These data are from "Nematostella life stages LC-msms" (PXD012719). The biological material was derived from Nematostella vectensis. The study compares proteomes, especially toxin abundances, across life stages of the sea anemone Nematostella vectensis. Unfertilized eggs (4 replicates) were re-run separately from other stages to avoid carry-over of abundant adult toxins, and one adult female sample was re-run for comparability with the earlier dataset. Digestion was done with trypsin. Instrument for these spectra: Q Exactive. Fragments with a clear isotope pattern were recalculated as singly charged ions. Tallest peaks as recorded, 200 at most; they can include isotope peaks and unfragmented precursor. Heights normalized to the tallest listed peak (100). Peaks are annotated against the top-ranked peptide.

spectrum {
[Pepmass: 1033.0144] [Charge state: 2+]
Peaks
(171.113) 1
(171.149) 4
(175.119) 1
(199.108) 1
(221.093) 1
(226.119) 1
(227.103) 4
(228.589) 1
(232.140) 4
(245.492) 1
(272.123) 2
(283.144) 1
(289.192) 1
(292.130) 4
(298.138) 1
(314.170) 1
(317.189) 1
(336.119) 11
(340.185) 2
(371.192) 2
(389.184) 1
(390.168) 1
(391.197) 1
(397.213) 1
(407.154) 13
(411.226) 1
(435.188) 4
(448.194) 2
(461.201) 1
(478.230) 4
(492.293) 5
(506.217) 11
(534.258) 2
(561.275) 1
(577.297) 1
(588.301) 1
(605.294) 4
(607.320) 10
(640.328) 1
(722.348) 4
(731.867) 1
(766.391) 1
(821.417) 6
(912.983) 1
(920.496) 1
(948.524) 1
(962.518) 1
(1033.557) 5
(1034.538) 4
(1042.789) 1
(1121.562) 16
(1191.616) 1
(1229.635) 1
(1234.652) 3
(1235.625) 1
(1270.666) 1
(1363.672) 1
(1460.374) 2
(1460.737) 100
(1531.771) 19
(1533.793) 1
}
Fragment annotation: 175.119 (y1 +R) | 232.140 (y2 +G) | 492.293 (y4 +FI) | 607.320 (y5 +D) | 722.348 (y6 +D) | 821.417 (y7 +V) | 1121.562 (y10 +SNV) | 1234.652 (y11 +L) | 1363.672 (y12 +E) | 1460.737 (y13 +P) | 1531.771 (y14 +A) | 766.391 (y14 2+) | 314.170 (b3 +VVD) | 371.192 (b4 +G) | 534.258 (b5 +Y) | 605.294 (b6 +A) | 171.149 (a2) | 577.297 (a6) | 171.113 (IG internal) | 199.108 (PE-CO internal) | 221.093 (GY internal) | 227.103 (PE internal) | 272.123 (VDG internal) | 292.130 (GYA internal) | 298.138 (APE internal) | 336.119 (DGY internal) | 340.185 (PEL internal) | 389.184 (GYAP internal) | 407.154 (DGYA internal) | 411.226 (APEL internal) | 435.188 (VDGY internal) | 461.201 (YAPE internal) | 640.328 (PELSNV internal)
Top hit: VVDGYAPELSNVVDDFIGR
Confidence in the match: near certain, 99%
Elemental formula: C92H141N23O31 | Theoretical neutral mass: 2064.0164 Da | Error: -1.0 ppm | Matched intensity: 82% | Protein: Cholesterol side-chain cleavage enzyme, mitochondrial (NEMVEDRAFT_v1g176042, A7T0U6) | Species: Nematostella vectensis | Precursor neutral mass: 2064.014 Da | Order not fixed by the main ion series: V1-D3, S10-V12, F16-I17